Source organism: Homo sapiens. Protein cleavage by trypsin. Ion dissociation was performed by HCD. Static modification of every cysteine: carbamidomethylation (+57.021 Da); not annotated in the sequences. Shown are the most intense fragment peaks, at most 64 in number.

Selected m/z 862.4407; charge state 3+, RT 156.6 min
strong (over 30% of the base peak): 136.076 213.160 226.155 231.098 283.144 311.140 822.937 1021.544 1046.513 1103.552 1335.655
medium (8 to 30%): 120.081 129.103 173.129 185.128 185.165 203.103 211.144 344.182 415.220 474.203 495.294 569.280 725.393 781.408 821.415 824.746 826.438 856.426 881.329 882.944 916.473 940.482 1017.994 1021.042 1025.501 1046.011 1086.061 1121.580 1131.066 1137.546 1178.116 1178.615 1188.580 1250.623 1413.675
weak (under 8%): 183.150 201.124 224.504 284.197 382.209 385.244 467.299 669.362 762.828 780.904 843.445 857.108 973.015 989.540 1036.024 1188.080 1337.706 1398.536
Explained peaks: 725.393 -> y6 | 1137.546 -> y10 | 569.280 -> y10^2 | 1335.655 -> y12 | 780.904 -> y14^2 | 882.944 -> y16^2 | 1046.011 -> y20^2 | 1131.066 -> y22^2 | 1188.080 -> y23^2 | 824.746 -> y24^3 | 211.144 -> b2 | 382.209 -> b4 | 495.294 -> b5 | 821.415 -> b9 | 1025.501 -> b11 | 183.150 -> a2 | 467.299 -> a5 | 856.426 -> prec-H2O^3 | 120.081 -> F immonium | 781.408 -> y14^2 isotope | 1046.513 -> y20^2 isotope
Candidate: LPNGLGGPN(+0.98)GFPKPTPEEGPPELNR [probable]
Modified residues: deamidation on N9; Molecular formula: C115H177N31O37; Precursor error: +3.1 ppm; Backbone bonds with an ion: 10 of 24